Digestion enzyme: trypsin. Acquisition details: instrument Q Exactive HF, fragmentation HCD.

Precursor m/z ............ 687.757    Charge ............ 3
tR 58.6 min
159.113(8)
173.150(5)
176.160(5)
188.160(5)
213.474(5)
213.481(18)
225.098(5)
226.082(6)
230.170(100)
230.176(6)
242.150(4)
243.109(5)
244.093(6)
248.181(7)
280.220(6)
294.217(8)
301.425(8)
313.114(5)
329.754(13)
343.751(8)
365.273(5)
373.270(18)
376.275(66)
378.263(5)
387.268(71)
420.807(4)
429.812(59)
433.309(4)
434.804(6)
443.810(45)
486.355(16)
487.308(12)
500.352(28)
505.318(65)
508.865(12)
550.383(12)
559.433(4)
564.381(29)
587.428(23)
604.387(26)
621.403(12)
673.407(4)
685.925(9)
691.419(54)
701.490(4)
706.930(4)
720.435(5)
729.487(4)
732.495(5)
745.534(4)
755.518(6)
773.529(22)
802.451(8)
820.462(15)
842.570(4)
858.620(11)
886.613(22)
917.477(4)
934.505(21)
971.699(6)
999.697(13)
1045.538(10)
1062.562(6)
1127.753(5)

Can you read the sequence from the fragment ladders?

Precursor m/z = 687.757, charge = 3+, neutral mass = 2060.249 Da.

y series from the C-terminal end, starting value H2O + H+ (19.018):
y1 376.275: +357.257 = K(+229.16)
y2 505.318: +129.043 = E
y3 604.387: +99.069 = V
y4 691.419: +87.032 = S
y5 820.462: +129.043 = E
y6 934.505: +114.043 = N
y7 1062.562: +128.057 = Q
From the final y ion to the whole peptide (MH+): 998.69 = an unread stretch

The b series goes from the N-terminus, and its starting value is a proton (1.007):
b1 587.428: +586.421 = K(+229.16) with the terminal +229.16
b3 773.529: +186.101 = a gap that could be S + V
b4 886.613: +113.084 = L/I
b5 999.697: +113.084 = L/I
b6 1127.753: +128.056 = Q

The steps fix [+229.1629]-K[+229.1629][186.101]LLQNESVEK[+229.1629], where a mass stands for residues that they leave open. L = Leu or Ile.

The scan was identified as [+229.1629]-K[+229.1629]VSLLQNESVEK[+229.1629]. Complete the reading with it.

- VS: calculated 186.100, observed 186.101
The peptide's calculated mass is 2060.245 Da.

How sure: 99%
Peak labels:
ion	m/z
y_1	376.275
y_2	505.318
y_3	604.387
y_4	691.419
y_5	820.462
y_6	934.505
y_7	1062.562
b_1	587.428
b_1^2	294.217
b_2^2	343.751
b_3	773.529
b_3^2	387.268
b_4	886.613
b_4^2	443.810
b_5	999.697
b_5^2	500.352
b_6	1127.753
b_6^2	564.381
b_7^2	621.403
b_8^2	685.925
y_2-H2O	487.308
y_4-H2O	673.407
y_5-H2O	802.451
y_6-NH3	917.477
y_7-NH3	1045.538
b_3-H2O	755.518
b_3-H2O^2	378.263
b_4-H2O^2	434.804
b_9-H2O^2	720.435
a_1	559.433
a_3	745.534
a_4	858.620
a_5	971.699
int(NE-H2O)	226.082
int(LQ)	242.150
int(QN)	243.109
int(NE)	244.093
cleaved tag	230.170